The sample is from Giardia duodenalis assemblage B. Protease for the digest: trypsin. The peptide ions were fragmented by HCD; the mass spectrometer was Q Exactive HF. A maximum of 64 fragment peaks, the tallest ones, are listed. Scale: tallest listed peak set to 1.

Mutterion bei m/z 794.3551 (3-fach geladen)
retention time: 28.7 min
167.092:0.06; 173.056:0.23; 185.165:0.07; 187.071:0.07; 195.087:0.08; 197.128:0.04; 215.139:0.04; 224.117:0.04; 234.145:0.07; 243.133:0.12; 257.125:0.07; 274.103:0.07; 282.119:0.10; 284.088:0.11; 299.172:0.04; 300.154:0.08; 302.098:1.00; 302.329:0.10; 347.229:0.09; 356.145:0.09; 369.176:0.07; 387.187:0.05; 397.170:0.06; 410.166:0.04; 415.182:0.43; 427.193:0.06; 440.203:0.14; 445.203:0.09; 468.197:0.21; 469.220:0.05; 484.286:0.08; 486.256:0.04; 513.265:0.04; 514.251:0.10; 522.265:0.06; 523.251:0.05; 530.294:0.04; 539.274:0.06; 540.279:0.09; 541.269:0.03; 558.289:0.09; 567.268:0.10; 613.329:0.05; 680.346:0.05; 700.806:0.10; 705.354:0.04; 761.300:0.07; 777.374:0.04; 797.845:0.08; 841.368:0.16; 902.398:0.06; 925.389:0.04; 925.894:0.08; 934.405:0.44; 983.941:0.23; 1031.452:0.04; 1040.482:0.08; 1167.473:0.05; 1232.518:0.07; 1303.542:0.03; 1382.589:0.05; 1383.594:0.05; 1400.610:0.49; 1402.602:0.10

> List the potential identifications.
DGELVWSGHPASNEC(cam)EEHLSK (firm, 99%)

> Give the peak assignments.
167.092 int. GH-CO; 173.056 b(2); 187.071 int. GE; 195.087 int. GH; 215.139 int. EL-CO; 234.145 y(2); 243.133 int. EL; 274.103 a(3); 282.119 int. SGH; 284.088 b(3)-H2O; 300.154 int. GEL; 302.098 b(3); 347.229 y(3); 387.187 a(4); 397.170 b(4)-H2O; 415.182 b(4); 468.197 int. WSGH; 484.286 y(4); 486.256 a(5); 514.251 b(5); 613.329 y(5); 700.806 y(12)^2+; 797.845 y(14)^2+; 841.368 y(15)^2+; 902.398 y(7); 925.389 y(16)-H2O^2+; 925.894 y(16)-NH3^2+; 934.405 y(16)^2+; 983.941 y(17)^2+; 1031.452 y(8); 1040.482 y(18)^2+; 1232.518 y(10); 1303.542 y(11); 1382.589 y(12)-H2O; 1383.594 y(12)-NH3; 1400.610 y(12)